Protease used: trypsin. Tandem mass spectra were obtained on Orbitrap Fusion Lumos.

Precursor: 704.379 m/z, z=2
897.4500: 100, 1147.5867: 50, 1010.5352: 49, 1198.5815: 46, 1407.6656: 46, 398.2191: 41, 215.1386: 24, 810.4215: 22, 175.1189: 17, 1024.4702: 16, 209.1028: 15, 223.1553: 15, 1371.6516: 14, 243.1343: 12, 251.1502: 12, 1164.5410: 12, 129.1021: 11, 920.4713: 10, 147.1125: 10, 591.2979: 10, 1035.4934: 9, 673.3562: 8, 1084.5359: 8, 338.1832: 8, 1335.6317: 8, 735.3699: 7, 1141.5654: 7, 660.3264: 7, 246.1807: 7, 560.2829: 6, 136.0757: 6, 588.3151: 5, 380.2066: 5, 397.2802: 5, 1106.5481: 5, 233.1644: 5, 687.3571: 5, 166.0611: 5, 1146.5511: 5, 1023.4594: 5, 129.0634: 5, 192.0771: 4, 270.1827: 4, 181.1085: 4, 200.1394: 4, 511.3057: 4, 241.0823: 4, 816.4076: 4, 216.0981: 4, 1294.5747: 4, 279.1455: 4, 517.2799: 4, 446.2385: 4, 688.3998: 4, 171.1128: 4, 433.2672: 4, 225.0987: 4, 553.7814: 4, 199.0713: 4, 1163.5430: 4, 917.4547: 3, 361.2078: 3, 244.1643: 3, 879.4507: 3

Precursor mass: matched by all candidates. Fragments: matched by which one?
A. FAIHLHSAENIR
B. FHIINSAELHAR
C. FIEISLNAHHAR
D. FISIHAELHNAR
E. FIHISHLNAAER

Chosen: E (FIHISHLNAAER).

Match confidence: very high, 99%
Fragment annotation: y1 = 175.12; y4 = 446.24; y5 = 560.28; y6 = 673.36; y7 = 810.42; y8 = 897.45; y9 = 1010.54; y10 = 1147.59; b3 = 398.22; b4 = 511.31; b9^2+ = 517.28; y8-H2O = 879.45; b3-H2O = 380.21; a2 = 233.16; int IH-CO = 223.16; int SH = 225.10; int IH = 251.15; int HIS = 338.18